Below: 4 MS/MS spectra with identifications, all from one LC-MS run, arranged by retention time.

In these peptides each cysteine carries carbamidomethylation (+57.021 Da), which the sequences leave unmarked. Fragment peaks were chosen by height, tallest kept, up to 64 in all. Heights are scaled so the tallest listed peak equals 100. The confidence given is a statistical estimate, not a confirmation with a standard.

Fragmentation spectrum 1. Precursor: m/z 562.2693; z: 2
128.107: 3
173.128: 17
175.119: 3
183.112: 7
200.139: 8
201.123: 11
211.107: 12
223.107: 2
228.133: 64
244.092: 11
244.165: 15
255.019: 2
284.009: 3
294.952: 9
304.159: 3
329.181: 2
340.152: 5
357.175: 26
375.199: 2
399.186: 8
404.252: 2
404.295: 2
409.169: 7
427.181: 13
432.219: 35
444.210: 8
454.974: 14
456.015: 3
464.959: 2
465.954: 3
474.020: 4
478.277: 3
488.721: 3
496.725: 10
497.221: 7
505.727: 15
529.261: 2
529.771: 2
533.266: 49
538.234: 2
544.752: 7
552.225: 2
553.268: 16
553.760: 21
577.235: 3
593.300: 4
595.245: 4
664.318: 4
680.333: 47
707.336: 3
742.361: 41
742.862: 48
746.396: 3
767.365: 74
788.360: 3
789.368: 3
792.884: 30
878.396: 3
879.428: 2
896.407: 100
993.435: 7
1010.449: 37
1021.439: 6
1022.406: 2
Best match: INQ(deam)SFTGAER
Confidence: very high
Could also be: none
Theoretical neutral mass: 1122.5306 Da; Error: -5.8 ppm; Protein match: IQ motif and ubiquitin-like domain-containing protein (IQUB, Q8NA54); Position in protein: 421-430; Order taken from the database: none
Matched peaks:
  175.119 y1
  200.139 a2
  211.107 b2-NH3
  228.133 b2
  244.092 internal NQ(deam)
  304.159 y2
  329.181 a3
  340.152 b3-NH3
  357.175 b3
  375.199 y3
  427.181 b4-NH3
  432.219 y4
  444.210 b4
  496.725 y9-H2O^2+
  505.727 y9^2+
  533.266 y5
  553.268 p-H2O^2+
  553.760 p-NH3^2+
  680.333 y6
  767.365 y7
  878.396 y8-H2O
  896.407 y8
  1010.449 y9

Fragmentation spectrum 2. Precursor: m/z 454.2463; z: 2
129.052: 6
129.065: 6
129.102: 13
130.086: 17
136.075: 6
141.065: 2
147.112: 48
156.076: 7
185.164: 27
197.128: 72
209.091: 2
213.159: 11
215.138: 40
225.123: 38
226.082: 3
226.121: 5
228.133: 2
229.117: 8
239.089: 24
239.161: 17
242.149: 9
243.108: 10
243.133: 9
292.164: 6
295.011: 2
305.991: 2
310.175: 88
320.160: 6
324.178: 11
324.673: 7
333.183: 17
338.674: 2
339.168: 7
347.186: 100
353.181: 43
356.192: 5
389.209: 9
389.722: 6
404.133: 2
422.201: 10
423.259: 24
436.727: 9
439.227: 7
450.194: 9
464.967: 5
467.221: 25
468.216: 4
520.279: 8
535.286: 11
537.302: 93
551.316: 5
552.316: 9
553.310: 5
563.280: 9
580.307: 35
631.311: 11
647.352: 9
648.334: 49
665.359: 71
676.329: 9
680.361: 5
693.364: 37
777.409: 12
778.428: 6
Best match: ELQNIYK
Confidence: very high
Could also be: none
Theoretical neutral mass: 906.4811 Da; Error: -3.3 ppm; Order taken from the database: none
Matched peaks:
  129.102 y1-H2O
  130.086 y1-NH3
  136.075 immonium Y
  147.112 y1
  215.138 a2
  225.123 b2-H2O
  228.133 internal NI
  242.149 internal LQ
  243.108 internal QN
  243.133 b2
  292.164 y2-H2O
  310.175 y2
  324.673 y5-NH3^2+
  333.183 y5^2+
  353.181 b3-H2O
  356.192 internal LQN
  389.722 y6^2+
  423.259 y3
  467.221 b4-H2O
  520.279 y4-NH3
  537.302 y4
  580.307 b5-H2O
  648.334 y5-NH3
  665.359 y5

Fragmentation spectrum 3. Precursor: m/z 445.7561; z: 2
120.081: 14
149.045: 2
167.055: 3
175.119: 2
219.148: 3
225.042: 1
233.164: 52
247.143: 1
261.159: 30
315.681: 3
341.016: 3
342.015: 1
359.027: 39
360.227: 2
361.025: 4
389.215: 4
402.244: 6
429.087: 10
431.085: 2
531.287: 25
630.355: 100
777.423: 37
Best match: IFVENLR
Confidence: very high
Could also be: none
Theoretical neutral mass: 889.5022 Da; Error: -5.1 ppm; Protein match: IQ motif and ubiquitin-like domain-containing protein (IQUB, Q8NA54); Position in protein: 356-362; Order taken from the database: N5-L6
Matched peaks:
  120.081 immonium F
  175.119 y1
  219.148 internal FV-CO
  233.164 a2
  247.143 internal FV
  261.159 b2
  315.681 y5^2+
  360.227 b3
  389.215 y6^2+
  402.244 y3
  531.287 y4
  630.355 y5
  777.423 y6

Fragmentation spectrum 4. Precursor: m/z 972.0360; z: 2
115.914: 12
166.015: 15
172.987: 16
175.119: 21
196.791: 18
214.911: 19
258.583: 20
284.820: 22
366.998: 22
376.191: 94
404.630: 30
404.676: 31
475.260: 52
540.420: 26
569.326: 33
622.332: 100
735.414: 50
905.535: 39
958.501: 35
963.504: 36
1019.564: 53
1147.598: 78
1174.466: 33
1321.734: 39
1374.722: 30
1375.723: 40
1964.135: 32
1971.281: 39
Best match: GGLLEVNLQNGILFVNSR
Confidence: high
Could also be: none
Theoretical neutral mass: 1942.0636 Da; Error: -3.2 ppm; Protein match: Protocadherin alpha-4 (PCDHA4, Q9UN74); Position in protein: 72-89; Order taken from the database: G1-V6, N7-Q9, G11-I12, N16-S17
Matched peaks:
  175.119 y1
  376.191 y3
  475.260 y4
  569.326 b6
  622.332 y5
  735.414 y6
  905.535 y8
  1019.564 y9
  1321.734 b13
  1374.722 y12
  1375.723 y12 M+1

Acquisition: Origin (species): Homo sapiens. For digestion, trypsin was used. MS2 fragmentation method: HCD.